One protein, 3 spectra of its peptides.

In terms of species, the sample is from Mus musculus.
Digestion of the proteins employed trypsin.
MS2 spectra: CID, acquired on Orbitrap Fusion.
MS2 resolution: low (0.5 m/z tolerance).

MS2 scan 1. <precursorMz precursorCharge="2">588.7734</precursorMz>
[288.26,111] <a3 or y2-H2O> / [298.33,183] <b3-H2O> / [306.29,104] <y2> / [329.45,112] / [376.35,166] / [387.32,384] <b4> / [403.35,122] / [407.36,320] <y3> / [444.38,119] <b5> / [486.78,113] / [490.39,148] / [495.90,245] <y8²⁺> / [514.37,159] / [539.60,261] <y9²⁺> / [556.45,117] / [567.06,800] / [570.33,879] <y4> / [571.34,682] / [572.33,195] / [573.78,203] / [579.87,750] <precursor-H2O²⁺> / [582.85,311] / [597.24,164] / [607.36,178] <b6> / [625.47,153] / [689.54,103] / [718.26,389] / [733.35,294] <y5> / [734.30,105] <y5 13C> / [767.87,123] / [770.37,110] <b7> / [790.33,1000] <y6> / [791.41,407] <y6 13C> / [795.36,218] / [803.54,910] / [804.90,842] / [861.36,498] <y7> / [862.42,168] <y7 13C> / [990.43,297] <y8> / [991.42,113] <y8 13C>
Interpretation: VSEAGYYTMR
ID confidence: almost certain, 99%

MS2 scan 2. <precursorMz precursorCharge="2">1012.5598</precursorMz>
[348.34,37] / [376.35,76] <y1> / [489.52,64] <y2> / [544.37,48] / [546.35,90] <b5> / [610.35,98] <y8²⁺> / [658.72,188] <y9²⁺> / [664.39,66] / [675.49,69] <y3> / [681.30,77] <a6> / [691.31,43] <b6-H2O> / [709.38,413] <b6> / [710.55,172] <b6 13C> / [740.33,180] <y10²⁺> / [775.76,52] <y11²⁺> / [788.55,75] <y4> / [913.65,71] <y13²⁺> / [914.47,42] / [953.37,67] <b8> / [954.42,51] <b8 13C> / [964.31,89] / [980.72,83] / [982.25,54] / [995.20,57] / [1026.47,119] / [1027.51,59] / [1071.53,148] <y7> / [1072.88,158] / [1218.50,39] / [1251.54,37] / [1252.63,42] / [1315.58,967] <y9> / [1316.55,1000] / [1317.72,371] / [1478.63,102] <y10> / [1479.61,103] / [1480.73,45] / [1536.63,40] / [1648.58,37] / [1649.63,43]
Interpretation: VVFEAYPM[+15.9949]PSVLWLK[+229.1629]
ID confidence: highly likely, 95%

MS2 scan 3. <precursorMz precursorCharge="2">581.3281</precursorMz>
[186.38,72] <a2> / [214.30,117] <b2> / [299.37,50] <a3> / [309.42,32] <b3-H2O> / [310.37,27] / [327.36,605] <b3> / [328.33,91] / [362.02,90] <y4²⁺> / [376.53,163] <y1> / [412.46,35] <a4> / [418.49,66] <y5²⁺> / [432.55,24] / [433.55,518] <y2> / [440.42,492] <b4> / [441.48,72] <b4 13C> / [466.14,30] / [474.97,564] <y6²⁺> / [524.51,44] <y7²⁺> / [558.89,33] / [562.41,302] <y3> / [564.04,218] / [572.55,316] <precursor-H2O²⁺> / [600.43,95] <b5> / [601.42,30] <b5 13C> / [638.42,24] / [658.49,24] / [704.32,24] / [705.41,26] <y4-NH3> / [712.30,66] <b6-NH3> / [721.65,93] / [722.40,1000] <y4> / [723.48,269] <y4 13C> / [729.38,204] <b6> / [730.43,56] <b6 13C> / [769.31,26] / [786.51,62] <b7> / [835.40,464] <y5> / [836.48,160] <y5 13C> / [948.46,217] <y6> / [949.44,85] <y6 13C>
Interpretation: NVLIC[+57.0215]EGK[+229.1629]
ID confidence: almost certain, 99%

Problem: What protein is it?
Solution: Platelet-derived growth factor receptor beta (Pdgfrb, P05622).

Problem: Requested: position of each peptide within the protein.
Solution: VVFEAYPMPSVLWLK (337-351), VSEAGYYTMR (387-396), NVLICEGK (830-837).

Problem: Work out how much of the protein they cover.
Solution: Coverage by residue: 33 of 1098 (3%).